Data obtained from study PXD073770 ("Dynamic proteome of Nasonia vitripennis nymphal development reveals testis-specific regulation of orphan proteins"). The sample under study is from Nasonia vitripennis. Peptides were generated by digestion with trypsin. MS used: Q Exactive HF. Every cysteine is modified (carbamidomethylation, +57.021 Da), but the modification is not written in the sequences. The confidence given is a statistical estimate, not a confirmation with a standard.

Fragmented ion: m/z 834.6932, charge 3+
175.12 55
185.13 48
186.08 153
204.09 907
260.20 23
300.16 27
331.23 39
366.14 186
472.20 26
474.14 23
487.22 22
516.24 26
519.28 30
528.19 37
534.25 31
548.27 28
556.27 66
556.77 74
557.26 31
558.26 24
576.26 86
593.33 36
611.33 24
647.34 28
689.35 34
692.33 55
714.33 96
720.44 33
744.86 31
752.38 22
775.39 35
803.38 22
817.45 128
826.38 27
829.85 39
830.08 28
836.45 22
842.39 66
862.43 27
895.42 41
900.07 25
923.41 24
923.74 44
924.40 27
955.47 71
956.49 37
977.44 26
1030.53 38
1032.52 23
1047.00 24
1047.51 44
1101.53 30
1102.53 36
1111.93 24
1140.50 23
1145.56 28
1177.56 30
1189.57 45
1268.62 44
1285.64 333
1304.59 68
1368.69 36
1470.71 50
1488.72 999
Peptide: ALDSFLQSYN(HexNAc2Hex5)K - 90%
Modified residues: an N-glycan of composition HexNAc2Hex5 on N10 | Molecular formula: C104H164N16O54 | Precursor error: -0.0 ppm | Explained intensity: 61% | Source protein: Sodium/potassium-transporting ATPase subunit beta-2 (100120521, A0A7M7G561) | Position in protein: 122-132 | Species: Nasonia vitripennis | Residues the ladder does not order: A1-L2, S4-F5, Y9-K11
Peaks accounted for: 1488.72 -> Y1+, 204.09 -> HexNAc oxonium, 1285.64 -> Y0+, 366.14 -> HexHexNAc oxonium, 186.08 -> HexNAc-H2O oxonium, 185.13 -> b2+, 528.19 -> Hex2HexNAc oxonium, 1102.53 -> y9+ M+1, 775.39 -> b7+, 744.86 -> Y1++, 534.25 -> b5+, 1101.53 -> y9+, 647.34 -> b6+, 300.16 -> b3+, 862.43 -> b8+, 516.24 -> b5-H2O+, 752.38 -> y6+